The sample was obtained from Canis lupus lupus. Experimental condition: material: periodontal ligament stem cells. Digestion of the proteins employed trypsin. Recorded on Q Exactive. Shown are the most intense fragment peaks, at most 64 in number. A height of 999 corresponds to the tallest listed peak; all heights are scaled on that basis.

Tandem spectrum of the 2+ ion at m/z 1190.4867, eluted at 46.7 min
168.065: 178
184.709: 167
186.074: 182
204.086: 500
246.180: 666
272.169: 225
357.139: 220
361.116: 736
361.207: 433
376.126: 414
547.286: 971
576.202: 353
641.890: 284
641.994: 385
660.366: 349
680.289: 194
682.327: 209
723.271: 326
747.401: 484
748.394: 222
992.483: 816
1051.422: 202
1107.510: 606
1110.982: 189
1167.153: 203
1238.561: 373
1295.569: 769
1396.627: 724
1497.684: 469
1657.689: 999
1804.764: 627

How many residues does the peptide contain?
21 amino acid residues.

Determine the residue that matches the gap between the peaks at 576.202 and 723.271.
Gap: 147.069 | Match: phenylalanine (F) | Residue mass: 147.068

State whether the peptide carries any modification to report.
Yes. What should be reported: carbamidomethylation on C3 and carbamidomethylation on C7.

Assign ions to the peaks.
246.180	y2 +VK
361.207	y3 +D
547.286	y4 +W
660.366	y5 +I
747.401	y6 +S
992.483	y9 +GGM
1107.510	y10 +D
1238.561	y11 +M
1295.569	y12 +G
1396.627	y13 +T
1657.689	y15 +C[+57.0215]T
1804.764	y16 +F
361.116	b3 +AEC[+57.0215]
576.202	b5 +SQ
723.271	b6 +F
376.126	internal-C[+57.0215]SQ

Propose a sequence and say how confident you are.
AEC[+57.0215]SQFC[+57.0215]TTGMDGGMSIWDVK - confident, 99%

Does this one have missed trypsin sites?
None.

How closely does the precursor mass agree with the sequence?
The calculated m/z is 1190.4893, so the error is -2.2 ppm.

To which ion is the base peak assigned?
The ion y15 gives the peak at m/z 1657.689; it corresponds to the last 15 residues (CTTGMDGGMSIWDVK), charge 1+.